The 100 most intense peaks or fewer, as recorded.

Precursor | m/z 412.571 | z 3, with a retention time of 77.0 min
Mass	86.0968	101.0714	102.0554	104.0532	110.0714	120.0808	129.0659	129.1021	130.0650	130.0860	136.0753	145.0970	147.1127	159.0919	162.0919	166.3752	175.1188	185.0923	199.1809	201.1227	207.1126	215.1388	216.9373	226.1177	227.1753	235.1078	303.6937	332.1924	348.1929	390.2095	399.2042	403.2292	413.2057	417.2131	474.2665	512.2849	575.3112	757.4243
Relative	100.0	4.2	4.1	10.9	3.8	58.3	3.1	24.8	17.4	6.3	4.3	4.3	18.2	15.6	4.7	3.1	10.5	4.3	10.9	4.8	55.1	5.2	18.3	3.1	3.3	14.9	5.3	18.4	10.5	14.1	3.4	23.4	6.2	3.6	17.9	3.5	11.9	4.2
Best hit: SFLLSLTAAGQK, 99%
Formula: C56H94N14O17; Explained intensity: 74%; Bonds covered: 7 of 11; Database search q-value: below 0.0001; Organism: Streptococcus mutans; Neutral mass: 1234.691 Da; Residues whose order the peaks leave open: S1-F2, L4-L6, G10-Q11
Fragment ions: 147.11 [y1], 332.19 [y3], 403.23 [y4], 474.27 [y5], 575.31 [y6], 235.11 [b2], 348.19 [b3], 129.10 [y1-H2O], 130.09 [y1-NH3], 757.42 [y8-H2O], 207.11 [a2], 129.07 [AG internal], 199.18 [LL-CO internal], 201.12 [LS internal], 215.14 [LT internal], 227.18 [LL internal], 86.10 [immonium L/I], 101.07 [immonium Q], 120.08 [immonium F]

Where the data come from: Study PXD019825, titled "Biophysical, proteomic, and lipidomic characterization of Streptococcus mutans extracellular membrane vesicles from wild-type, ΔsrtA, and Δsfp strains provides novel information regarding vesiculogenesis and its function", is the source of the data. The sample originates from Streptococcus mutans serotype C. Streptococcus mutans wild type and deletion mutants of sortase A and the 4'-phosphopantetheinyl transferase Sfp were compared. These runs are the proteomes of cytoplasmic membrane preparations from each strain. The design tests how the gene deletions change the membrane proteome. Conditions of this sample: material: cytoplasmic membrane; medium: Terleckyj defined medium; genotype: srtA deletion. Enzyme: trypsin. For these measurements the instrument was Q Exactive HF.